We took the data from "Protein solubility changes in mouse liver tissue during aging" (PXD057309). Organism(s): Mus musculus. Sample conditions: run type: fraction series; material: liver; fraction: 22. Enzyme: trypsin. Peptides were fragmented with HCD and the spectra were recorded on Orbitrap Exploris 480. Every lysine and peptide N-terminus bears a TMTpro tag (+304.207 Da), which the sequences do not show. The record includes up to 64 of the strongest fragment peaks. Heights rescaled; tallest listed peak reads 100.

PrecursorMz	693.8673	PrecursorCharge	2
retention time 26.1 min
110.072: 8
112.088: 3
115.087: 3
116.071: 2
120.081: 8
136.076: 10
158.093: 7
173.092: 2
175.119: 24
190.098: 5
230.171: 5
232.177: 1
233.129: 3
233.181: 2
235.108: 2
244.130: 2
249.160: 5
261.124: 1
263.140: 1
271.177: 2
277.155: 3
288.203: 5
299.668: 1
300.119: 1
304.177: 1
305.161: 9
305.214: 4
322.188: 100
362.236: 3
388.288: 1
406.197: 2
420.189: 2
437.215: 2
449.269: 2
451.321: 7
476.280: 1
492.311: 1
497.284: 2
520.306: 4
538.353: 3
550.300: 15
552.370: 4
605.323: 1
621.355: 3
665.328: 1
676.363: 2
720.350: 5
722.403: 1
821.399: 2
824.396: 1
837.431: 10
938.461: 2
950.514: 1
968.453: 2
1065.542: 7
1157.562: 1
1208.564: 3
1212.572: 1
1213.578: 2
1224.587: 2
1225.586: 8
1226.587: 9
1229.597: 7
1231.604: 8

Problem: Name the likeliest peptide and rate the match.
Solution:
- GSATTDLDFR, probability 99%

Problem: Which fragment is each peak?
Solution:
- Imm-R-NH3, 112.088
- Imm-F, 120.081
- y1-NH3, 158.093
- internal AT, 173.092
- y1, 175.119
- y2-H2O, 304.177
- y2-NH3, 305.161
- intact tag, 305.214
- y2, 322.188
- b1, 362.236
- y3-NH3, 420.189
- y3, 437.215
- b2, 449.269
- a3, 492.311
- b3, 520.306
- y4, 550.300
- b4, 621.355
- y5, 665.328
- b5, 722.403
- b6, 837.431
- y8, 938.461
- b7, 950.514
- b8, 1065.542

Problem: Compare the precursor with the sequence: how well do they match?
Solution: Using the theoretical m/z of 693.8629, one obtains an error of +6.4 ppm.

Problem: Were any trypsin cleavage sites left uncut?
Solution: The peptide contains none.

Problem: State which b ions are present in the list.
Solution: b1, b2, b3, b4, b5, b6, b7 and b8.